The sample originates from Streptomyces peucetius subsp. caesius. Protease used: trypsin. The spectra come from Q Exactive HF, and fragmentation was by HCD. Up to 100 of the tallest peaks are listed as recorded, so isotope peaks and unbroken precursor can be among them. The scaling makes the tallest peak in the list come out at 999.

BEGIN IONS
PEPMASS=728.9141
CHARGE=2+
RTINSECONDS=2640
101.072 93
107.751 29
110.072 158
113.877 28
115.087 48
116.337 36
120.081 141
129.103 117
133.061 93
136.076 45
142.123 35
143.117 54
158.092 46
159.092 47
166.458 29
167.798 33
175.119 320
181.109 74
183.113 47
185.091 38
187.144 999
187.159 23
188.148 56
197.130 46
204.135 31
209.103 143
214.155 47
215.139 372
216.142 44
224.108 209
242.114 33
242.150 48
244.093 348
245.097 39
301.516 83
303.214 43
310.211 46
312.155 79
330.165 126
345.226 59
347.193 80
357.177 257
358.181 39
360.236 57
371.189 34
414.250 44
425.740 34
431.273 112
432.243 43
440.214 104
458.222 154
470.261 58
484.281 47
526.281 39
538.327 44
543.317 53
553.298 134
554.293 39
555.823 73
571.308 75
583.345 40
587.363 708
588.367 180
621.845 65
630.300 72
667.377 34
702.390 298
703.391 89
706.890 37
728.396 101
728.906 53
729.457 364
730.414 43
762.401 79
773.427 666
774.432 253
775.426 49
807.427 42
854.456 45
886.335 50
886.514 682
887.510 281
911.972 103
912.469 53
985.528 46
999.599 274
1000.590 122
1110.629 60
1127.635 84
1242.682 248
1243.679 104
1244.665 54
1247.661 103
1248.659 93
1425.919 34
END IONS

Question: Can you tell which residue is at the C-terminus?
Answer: R, that is, arginine.

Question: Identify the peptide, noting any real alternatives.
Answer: TIDQLLADGVAGKR
Estimated probability: 0.99

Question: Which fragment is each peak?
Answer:
a2 187.14
y6 587.36
y9 886.51
y8 773.43
b2 215.14
int DQ 244.09
y1 175.12
y7 702.39
y9 M+1 887.51
y10 999.60
int IDQ 357.18
y8 M+1 774.43
y12 1242.68
y6 M+1 588.37
b4 458.22
b5-H2O 553.30
b3 330.17
y4 431.27
b4-H2O 440.21
y12 M+1 1243.68
imm(Q) 101.07
y7 M+1 703.39
b3-H2O 312.16
b5 571.31
y11-NH3^2+ 555.82
y12^2+ 621.85
y11-NH3 1110.63
int IDQL 470.26
y3 360.24
a2 M+1 188.15
parent^2+ 728.91
a5 543.32
int QL 242.15
int QL-CO 214.16
y1-NH3 158.09
b2-H2O 197.13
y4-NH3 414.25
b2 M+1 216.14
y2 303.21
int DQ M+1 245.10
int IDQ M+1 358.18

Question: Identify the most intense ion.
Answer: m/z 187.144 is assigned as a2, that is, the first 2 residues (TI), charge 1+, minus CO.

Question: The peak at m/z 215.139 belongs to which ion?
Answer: The signal at m/z 215.139 corresponds to b2, namely the first 2 residues (TI), charge 1+.